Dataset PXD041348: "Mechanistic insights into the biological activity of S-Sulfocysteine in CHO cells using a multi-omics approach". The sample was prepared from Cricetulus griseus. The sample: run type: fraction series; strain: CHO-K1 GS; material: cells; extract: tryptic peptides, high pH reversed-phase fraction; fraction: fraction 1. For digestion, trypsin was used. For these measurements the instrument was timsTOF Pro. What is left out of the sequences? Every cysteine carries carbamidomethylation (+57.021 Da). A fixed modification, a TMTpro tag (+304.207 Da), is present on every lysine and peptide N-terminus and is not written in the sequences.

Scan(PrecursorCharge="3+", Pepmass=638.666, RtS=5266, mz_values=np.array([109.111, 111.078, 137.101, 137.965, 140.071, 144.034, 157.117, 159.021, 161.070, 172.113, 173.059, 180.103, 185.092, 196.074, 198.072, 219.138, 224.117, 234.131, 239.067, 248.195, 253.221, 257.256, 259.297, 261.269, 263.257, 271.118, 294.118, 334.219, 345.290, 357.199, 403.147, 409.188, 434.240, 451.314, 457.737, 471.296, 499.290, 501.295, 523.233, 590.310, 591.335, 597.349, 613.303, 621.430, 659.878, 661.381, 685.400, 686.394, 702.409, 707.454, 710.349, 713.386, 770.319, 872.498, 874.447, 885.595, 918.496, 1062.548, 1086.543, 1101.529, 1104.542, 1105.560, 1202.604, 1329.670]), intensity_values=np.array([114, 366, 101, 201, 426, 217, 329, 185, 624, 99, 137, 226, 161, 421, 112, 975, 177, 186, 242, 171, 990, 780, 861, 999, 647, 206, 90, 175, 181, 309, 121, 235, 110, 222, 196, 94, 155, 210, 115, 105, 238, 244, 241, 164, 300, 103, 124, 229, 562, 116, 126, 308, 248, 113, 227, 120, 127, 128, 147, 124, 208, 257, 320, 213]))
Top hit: GHVDPGETDLETALR
Posterior probability: 0.90
Could also be: none
PTMs: only the fixed ones
Elemental formula: C75[13C]7H133N21[15N]2O29
Theoretical neutral mass: 1912.9815 Da
Bond coverage: 6 of 14
Neutral mass: 1912.976 Da
Fragment assignments:
ion	m/z
y6	702.409
b4^2	357.199
b4	713.386
y10	1104.542
b2	499.290
y10-18	1086.543
y8	918.496
y6-17	685.400
b6^2	434.240
a2	471.296